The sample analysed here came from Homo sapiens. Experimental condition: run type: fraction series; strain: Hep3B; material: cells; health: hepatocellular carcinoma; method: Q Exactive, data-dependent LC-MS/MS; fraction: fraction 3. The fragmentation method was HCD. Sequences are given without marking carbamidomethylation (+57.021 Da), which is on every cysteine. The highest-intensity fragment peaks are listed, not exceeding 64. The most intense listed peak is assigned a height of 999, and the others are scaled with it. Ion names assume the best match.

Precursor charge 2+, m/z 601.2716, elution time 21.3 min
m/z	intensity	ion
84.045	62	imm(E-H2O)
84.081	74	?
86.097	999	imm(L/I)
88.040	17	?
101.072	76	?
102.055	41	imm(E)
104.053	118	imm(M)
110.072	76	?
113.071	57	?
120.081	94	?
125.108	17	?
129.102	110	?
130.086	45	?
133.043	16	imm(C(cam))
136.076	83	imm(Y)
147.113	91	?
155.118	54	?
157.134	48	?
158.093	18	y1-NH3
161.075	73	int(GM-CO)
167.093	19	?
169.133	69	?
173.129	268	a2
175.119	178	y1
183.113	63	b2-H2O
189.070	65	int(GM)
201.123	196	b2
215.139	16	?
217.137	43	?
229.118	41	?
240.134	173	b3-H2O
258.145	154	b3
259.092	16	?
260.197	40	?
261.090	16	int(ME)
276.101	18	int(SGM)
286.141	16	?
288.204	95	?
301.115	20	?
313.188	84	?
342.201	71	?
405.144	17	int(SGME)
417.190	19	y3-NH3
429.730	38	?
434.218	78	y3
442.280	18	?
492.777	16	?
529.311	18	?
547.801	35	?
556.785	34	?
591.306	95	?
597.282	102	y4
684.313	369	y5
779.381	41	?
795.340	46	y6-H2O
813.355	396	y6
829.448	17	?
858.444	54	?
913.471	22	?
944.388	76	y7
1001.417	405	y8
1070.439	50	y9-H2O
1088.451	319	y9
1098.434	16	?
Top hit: LSGMESYCVR, 0.99
Molecular formula: C49H80N14O17S2
Theoretical neutral mass: 1200.5267 Da
Explained intensity: 72%
Neutral mass: 1200.529 Da
Residues the ladder does not order: C8-V9